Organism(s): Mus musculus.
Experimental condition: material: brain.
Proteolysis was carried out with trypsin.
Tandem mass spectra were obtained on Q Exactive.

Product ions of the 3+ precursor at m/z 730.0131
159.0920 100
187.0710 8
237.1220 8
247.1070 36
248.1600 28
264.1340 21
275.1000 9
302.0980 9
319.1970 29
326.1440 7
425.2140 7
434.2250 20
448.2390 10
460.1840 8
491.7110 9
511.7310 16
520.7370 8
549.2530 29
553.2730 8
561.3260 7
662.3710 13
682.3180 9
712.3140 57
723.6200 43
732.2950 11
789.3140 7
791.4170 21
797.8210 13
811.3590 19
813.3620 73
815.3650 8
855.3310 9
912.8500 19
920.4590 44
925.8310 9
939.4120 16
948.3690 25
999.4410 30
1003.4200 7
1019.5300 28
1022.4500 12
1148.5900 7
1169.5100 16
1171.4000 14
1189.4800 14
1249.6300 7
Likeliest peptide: TSHVQEEQTEVEETIEATK
Confidence: confident
Mods: none
Chemical formula: C90H146N24O39
Theoretical neutral mass: 2187.0179 Da
Cleavages seen: 15 of 18
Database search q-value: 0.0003
Species: Mus musculus
Specificity: one end was not made by the enzyme
Residues the ladder does not order: T1-H3, T18-K19
Fragment matches: 248.1600 [y2]; 319.1970 [y3]; 448.2390 [y4]; 561.3260 [y5]; 662.3710 [y6]; 791.4170 [y7]; 920.4590 [y8]; 1019.5300 [y9]; 1249.6300 [y11]; 326.1440 [b3]; 425.2140 [b4]; 553.2730 [b5]; 682.3180 [b6]; 811.3590 [b7]; 939.4120 [b8]; 520.7370 [b9(2+)]; 1169.5100 [b10]; 1022.4500 [b9-H2O]; 511.7310 [b9-H2O(2+)]